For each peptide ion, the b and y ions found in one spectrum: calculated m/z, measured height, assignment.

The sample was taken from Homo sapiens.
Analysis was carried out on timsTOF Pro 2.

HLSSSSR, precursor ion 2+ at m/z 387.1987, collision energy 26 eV
251.150/316 [b2] 349.183/292 [y3] 436.215/304 [y4] 512.246/236 [b5]
523.247/999 [y5] 599.278/149 [b6] 636.331/776 [y6]

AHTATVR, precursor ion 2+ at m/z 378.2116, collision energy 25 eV
209.103/566 [b2] 375.235/183 [y3] 446.272/483 [y4] 547.320/999 [y5]
684.379/466 [y6]

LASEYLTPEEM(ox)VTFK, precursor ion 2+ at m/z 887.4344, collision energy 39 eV
272.160/519 [b3] 395.229/468 [y3] 401.203/670 [b4] 564.266/999 [b5]
677.350/847 [b6] 778.398/329 [b7] 996.471/430 [y8] 1004.494/126 [b9]
1097.518/480 [y9]

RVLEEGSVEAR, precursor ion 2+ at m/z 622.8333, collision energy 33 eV
246.156/500 [y2] 256.177/500 [b2] 498.303/309 [b4] 561.299/999 [y5]
618.321/119 [y6] 627.346/119 [b5] 747.363/297 [y7] 771.400/250 [b7]
870.468/785 [b8] 989.490/274 [y9] 999.511/595 [b9] 1070.548/297 [b10]
1088.558/452 [y10]

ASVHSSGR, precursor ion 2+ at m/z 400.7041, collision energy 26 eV
319.172/371 [y3] 395.204/105 [b4] 406.204/989 [y4] 482.236/135 [b5]
543.263/999 [y5] 642.332/181 [y6] 729.364/55 [y7]

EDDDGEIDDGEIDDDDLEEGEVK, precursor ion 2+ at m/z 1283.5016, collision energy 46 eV
432.245/775 [y4] 475.131/597 [b4] 532.152/820 [b5] 561.288/999 [y5]
661.195/701 [b6] 690.330/298 [y6] 774.279/611 [b7] 803.415/611 [y7]
889.306/447 [b8] 918.441/313 [y8] 1004.333/149 [b9] 1033.468/343 [y9]
1148.495/403 [y10] 1190.397/388 [b11] 1263.522/164 [y11]

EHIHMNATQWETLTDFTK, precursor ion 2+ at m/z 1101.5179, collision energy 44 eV
510.256/874 [y4] 611.304/250 [y5] 648.292/999 [b5] 724.388/549 [y6]
762.335/575 [b6] 1062.479/699 [b9]

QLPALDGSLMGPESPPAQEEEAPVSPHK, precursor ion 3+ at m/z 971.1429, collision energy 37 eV
242.150/409 [b2] 284.166/795 [y5++] 381.224/250 [y3] 410.240/454 [b4]
468.257/272 [y4] 523.324/522 [b5] 561.775/601 [y10++] 664.378/579 [y6]
695.372/114 [b7] 709.849/613 [y13++] 735.415/511 [y7] 758.376/749 [y14++]
782.404/136 [b8] 864.457/114 [y8] 895.488/636 [b9] 914.939/227 [y17++]
943.450/999 [y18++] 993.500/114 [y9] 1026.529/409 [b10] 1065.512/590 [y20++]
1083.550/363 [b11] 1109.028/250 [y21++] 1195.052/420 [y23++] 1335.639/511 [y26++]

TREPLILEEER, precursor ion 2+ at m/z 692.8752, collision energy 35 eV
304.162/830 [y2] 387.199/815 [b3] 433.204/999 [y3] 562.247/338 [y4]
597.336/538 [b5] 675.331/599 [y5] 710.420/369 [b6] 788.415/784 [y6]
901.499/692 [y7] 952.546/338 [b8] 998.552/492 [y8] 1081.589/184 [b9]
1127.594/507 [y9] 1210.631/307 [b10]

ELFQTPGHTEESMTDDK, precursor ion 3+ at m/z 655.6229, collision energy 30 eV
243.134/326 [b2] 262.140/253 [y2] 377.167/340 [y3] 390.202/240 [b3]
478.214/366 [y4] 596.743/453 [y10++] 609.255/67 [y5] 619.309/160 [b5]
625.254/280 [y11++] 635.291/73 [b11++] 673.780/999 [y12++] 696.287/146 [y6]
724.304/453 [y13++] 788.333/346 [y14++] 825.329/140 [y7] 852.365/300 [b15++]
861.867/346 [y15++] 954.372/140 [y8] 1055.420/67 [y9]

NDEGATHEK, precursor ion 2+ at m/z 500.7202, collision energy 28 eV
230.077/173 [b2] 276.155/346 [y2] 359.120/571 [b3] 413.214/293 [y3]
416.141/158 [b4] 514.262/360 [y4] 585.299/443 [y5] 642.321/999 [y6]
725.285/421 [b7] 771.363/346 [y7] 886.390/406 [y8]